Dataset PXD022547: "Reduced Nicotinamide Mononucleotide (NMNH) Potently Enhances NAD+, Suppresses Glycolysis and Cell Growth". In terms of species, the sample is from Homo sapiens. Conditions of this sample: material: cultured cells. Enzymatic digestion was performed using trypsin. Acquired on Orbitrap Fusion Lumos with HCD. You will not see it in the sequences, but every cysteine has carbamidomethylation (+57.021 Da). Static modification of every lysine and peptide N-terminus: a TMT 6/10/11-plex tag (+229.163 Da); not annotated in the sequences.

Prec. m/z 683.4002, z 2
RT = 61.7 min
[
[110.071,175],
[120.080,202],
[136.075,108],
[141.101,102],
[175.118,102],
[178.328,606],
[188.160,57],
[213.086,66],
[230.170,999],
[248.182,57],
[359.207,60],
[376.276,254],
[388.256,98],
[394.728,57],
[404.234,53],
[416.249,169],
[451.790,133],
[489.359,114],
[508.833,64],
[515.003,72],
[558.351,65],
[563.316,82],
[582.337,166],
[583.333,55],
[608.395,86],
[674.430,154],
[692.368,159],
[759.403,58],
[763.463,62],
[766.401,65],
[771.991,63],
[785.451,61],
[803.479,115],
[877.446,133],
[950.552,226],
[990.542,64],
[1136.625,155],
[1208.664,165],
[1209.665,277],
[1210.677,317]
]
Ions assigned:
  376.276 y1+
  489.359 y2+
  674.430 y4+
  803.479 y5+
  950.552 y6+
  416.249 b1+
  563.316 b2+
  692.368 b3+
  877.446 b5+
  990.542 b6+
  388.256 a1+
  120.080 Imm-F
  230.170 cleaved tag
Proposed peptide: WFEGQLK
Match confidence: 0.98
Elemental formula: C60[13C]8H102N12[15N]2O15; Monoisotopic mass: 1364.7858 Da; Share of listed intensity explained: 46%; Bond coverage: 5 of 6